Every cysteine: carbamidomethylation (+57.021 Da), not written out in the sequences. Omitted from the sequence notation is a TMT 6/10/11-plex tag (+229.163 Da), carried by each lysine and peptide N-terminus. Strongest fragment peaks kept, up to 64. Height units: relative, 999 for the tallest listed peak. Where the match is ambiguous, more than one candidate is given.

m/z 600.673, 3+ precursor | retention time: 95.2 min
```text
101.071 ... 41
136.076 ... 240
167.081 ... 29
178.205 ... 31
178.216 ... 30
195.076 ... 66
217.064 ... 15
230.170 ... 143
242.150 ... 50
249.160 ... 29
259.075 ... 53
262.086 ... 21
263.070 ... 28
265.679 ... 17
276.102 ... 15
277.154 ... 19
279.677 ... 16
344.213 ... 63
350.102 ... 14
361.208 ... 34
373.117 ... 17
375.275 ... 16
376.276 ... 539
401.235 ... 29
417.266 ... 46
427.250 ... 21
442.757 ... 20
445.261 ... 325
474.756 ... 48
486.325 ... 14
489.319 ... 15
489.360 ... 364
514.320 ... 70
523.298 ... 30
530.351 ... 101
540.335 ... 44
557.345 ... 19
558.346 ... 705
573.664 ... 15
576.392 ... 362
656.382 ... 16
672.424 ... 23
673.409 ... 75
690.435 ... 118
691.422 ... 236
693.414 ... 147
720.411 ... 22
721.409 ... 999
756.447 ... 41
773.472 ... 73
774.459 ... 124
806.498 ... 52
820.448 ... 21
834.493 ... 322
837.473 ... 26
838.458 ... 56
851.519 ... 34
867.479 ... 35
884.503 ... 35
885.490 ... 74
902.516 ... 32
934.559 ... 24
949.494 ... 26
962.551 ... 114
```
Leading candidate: NTLYLQM(ox)DSLK
Estimated probability: 0.98
Competing matches: nothing close
Calculated monoisotopic mass: 1798.9905 Da
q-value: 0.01
Precursor neutral mass: 1798.997 Da
Residues whose order the peaks leave open: none
Interpreted peaks:
```text
101.071 ... 41 imm Q
136.076 ... 240 imm Y
167.081 ... 29 ?
178.205 ... 31 ?
178.216 ... 30 ?
195.076 ... 66 ?
217.064 ... 15 ?
230.170 ... 143 whole tag
242.150 ... 50 internal-LQ
249.160 ... 29 internal-LY-CO
259.075 ... 53 ?
262.086 ... 21 ?
263.070 ... 28 internal-M(ox)D
265.679 ... 17 ?
276.102 ... 15 internal-QM(ox)
277.154 ... 19 internal-LY
279.677 ... 16 ?
344.213 ... 63 b1
350.102 ... 14 internal-M(ox)DS
361.208 ... 34 ?
373.117 ... 17 ?
375.275 ... 16 ?
376.276 ... 539 y1
401.235 ... 29 ?
417.266 ... 46 a2
427.250 ... 21 b2-H2O
442.757 ... 20 ?
445.261 ... 325 b2
474.756 ... 48 y6-H2O^2
486.325 ... 14 ?
489.319 ... 15 ?
489.360 ... 364 y2
514.320 ... 70 ?
523.298 ... 30 ?
530.351 ... 101 a3
540.335 ... 44 b3-H2O
557.345 ... 19 ?
558.346 ... 705 b3
573.664 ... 15 ?
576.392 ... 362 y3
656.382 ... 16 ?
672.424 ... 23 ?
673.409 ... 75 y4-H2O
690.435 ... 118 ?
691.422 ... 236 y4
693.414 ... 147 a4
720.411 ... 22 ?
721.409 ... 999 b4
756.447 ... 41 ?
773.472 ... 73 ?
774.459 ... 124 y5-CH4SO
806.498 ... 52 a5
820.448 ... 21 y5-H2O
834.493 ... 322 b5
837.473 ... 26 ?
838.458 ... 56 y5
851.519 ... 34 ?
867.479 ... 35 ?
884.503 ... 35 ?
885.490 ... 74 ?
902.516 ... 32 y6-CH4SO
934.559 ... 24 a6
949.494 ... 26 y6-NH3
962.551 ... 114 b6
```

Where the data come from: The sample is from Felis catus. Protease for the digest: trypsin. What were the spectra measured on? Orbitrap Fusion Lumos.